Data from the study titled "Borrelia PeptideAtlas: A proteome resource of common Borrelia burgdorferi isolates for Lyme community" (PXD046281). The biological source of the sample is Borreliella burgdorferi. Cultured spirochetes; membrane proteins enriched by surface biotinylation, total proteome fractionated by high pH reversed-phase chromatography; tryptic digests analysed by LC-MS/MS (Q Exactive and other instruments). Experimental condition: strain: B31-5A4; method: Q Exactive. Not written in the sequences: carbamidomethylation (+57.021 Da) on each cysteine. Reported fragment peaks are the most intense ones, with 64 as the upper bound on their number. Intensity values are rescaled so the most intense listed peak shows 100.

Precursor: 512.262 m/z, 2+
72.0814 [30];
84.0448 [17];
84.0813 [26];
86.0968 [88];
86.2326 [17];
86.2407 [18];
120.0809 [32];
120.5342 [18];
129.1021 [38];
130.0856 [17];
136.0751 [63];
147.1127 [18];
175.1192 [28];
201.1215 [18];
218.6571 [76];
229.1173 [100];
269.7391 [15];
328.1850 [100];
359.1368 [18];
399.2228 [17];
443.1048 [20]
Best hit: unassigned